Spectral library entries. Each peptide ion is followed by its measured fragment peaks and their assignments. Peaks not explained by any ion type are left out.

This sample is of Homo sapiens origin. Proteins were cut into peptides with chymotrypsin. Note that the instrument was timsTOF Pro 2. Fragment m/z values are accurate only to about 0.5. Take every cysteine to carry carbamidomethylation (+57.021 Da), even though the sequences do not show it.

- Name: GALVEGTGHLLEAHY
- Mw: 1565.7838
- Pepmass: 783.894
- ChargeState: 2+
(1325.61,22%) y12
(1226.55,67%) y11
(1098.52,59%) y10 isotope
(1097.52,100%) y10
(1048.56,13%) b11
(1041.50,21%) y9 isotope
(1040.51,34%) y9
(939.46,44%) y8
(882.45,16%) y7
(822.42,21%) b9
(774.91,94%) p-18^2
(746.40,24%) y6 isotope
(745.40,69%) y6
(719.89,25%) y13^2
(693.38,76%) b14^2
(663.35,63%) y12^2
(632.32,49%) y5
(613.81,47%) y11^2
(610.34,26%) b7-18
(519.25,30%) y4
(470.29,54%) b5
(390.21,19%) y3
(341.25,22%) b4
(319.17,83%) y2
(313.25,22%) a4
(242.18,54%) b3
END
Probability: 99%

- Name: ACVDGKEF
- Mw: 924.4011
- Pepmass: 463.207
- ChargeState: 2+
(854.47,7%) y7
(760.33,11%) b7
(743.40,7%) b7-17
(695.35,35%) y6 isotope
(694.36,100%) y6
(676.35,18%) y6-18
(596.30,23%) y5 isotope
(595.29,96%) y5
(480.27,21%) y4
(454.26,11%) p-18^2
(446.20,10%) b4
(427.72,28%) y7^2
(423.25,8%) y3
(313.12,8%) b3-18
(295.18,7%) y2
(232.11,23%) b2
END
Probability: 99%

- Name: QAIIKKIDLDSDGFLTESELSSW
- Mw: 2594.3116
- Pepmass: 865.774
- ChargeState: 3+
(1196.60,85%) b22^2
(1152.59,100%) b21^2
(1109.57,64%) b20^2
(1052.54,69%) b19^2
(944.51,24%) b17^2
(938.41,21%) y8
(879.98,22%) b16^2
(859.78,79%) p-18^3
(829.47,40%) b15^2
(772.93,43%) b14^2
(740.07,37%) b20^3
(702.38,25%) b19^3
(699.40,17%) b13^2
(621.31,20%) y5
(569.87,19%) b10^2
(492.27,45%) y4
(379.19,57%) y3
(292.16,92%) y2
(205.13,19%) y1
END
Probability: 99%

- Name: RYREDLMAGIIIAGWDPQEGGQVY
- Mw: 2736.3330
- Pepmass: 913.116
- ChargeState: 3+
(1278.59,16%) b23^2
(1229.58,34%) b22^2
(1165.54,17%) b21^2
(1108.03,17%) b19^2
(1044.02,16%) b18^2
(992.43,19%) y9
(930.97,30%) b16^2
(877.41,29%) y8
(873.46,17%) b15^2
(853.10,31%) b23^3
(751.92,53%) b13^2
(716.41,100%) b12^2
(659.87,30%) b11^2
(603.33,49%) b10^2
END
Probability: 99%

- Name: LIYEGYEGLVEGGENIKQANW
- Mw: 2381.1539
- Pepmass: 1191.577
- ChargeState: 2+
(1245.56,24%) y11
(1183.55,80%) p-17^2
(1183.05,70%) p-18^2
(1137.56,76%) b10
(1119.50,27%) b10-18
(1098.52,15%) y10-18
(1089.53,59%) b20^2
(1078.98,54%) y19^2
(1038.50,17%) b9
(925.43,18%) b8
(868.42,60%) b7
(739.38,12%) b6
(711.39,12%) a6
(647.34,12%) y5 isotope
(646.35,100%) y5
(629.32,19%) y5-17
(576.33,16%) b5
(518.27,12%) y4
(319.17,46%) y2
END
Probability: 99%